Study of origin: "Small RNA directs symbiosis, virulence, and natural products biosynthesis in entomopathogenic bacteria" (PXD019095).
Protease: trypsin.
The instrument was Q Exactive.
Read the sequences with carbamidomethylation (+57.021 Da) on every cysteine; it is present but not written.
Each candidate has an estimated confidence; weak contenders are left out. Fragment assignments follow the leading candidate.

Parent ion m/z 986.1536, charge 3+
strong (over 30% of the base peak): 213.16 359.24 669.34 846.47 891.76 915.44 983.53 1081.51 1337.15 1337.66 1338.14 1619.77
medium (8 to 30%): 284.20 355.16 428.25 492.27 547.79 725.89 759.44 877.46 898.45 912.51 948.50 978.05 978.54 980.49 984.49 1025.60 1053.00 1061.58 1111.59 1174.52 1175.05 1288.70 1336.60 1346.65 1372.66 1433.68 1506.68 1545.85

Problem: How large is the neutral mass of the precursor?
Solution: First m/z − 1.00728, then × 3: 2955.439 Da.

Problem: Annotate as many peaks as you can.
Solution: y3 at 359.24 | y7 at 759.44 | y8 at 846.47 | y9 at 983.53 | y9(2+) at 492.27 | y10 at 1111.59 | y12(2+) at 669.34 | y13(2+) at 725.89 | y16(2+) at 898.45 | y19(2+) at 1053.00 | y20(2+) at 1081.51 | y24(2+) at 1337.15 | y24(3+) at 891.76 | y25(2+) at 1372.66 | y25(3+) at 915.44 | b2 at 213.16 | b3 at 284.20 | b14 at 1506.68 | b15 at 1619.77 | y10-NH3(2+) at 547.79 | p-NH3(3+) at 980.49 | int. PEQ at 355.16

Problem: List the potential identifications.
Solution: {"VIAPDLWGHGN[+0.9840]SEELPEQHSTLADLAR": "very likely"}